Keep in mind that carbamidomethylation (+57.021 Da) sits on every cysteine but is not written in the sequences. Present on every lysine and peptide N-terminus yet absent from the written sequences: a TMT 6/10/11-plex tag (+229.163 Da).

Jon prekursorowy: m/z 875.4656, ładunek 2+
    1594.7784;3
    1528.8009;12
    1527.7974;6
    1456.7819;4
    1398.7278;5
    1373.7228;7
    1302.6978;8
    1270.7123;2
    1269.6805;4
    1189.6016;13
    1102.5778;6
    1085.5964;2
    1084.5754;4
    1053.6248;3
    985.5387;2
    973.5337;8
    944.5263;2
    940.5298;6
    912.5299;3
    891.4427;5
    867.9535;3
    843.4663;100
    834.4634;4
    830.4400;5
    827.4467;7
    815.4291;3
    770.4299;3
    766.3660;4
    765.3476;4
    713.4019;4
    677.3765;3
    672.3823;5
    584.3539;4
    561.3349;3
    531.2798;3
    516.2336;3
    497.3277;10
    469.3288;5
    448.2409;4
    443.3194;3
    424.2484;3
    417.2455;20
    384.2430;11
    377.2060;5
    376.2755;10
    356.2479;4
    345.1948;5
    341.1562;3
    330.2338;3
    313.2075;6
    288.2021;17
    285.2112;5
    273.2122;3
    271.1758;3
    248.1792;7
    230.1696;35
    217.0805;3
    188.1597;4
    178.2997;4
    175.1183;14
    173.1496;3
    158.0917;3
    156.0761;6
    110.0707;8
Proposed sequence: M(+15.99)AISEGGLLTDEIR [0.99]
Mods: oxidation on M1
Formula: C71[13C]4H129N18[15N]O26S
Precursor mass error: -0.9 ppm
Matched intensity: 64%
Measured neutral mass: 1748.917 Da
Labelled peaks: 175.1183 is y1 | 288.2021 is y2 | 417.2455 is y3 | 973.5337 is y9 | 1102.5778 is y10 | 1189.6016 is y11 | 1302.6978 is y12 | 1373.7228 is y13 | 377.2060 is b1 | 448.2409 is b2 | 561.3349 is b3 | 891.4427 is b7 | 158.0917 is y1-NH3 | 271.1758 is y2-NH3 | 1084.5754 is y10-H2O | 384.2430 is b2-CH4SO | 497.3277 is b3-CH4SO | 713.4019 is b5-CH4SO | 827.4467 is b7-CH4SO | 940.5298 is b8-CH4SO | 1269.6805 is b11-CH4SO | 1398.7278 is b12-CH4SO | 843.4663 is prec-CH4SO++ | 230.1696 is tag ion

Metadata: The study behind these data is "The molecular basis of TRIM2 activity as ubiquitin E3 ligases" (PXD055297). Organisms in this study: Homo sapiens and Mus musculus. Experimental condition: method: TMT isobaric labelling, high pH reversed-phase fractionation, nanoLC-MS/MS DDA; fraction: fraction 10. enzyme=trypsin. The technique used to fragment the peptides was HCD.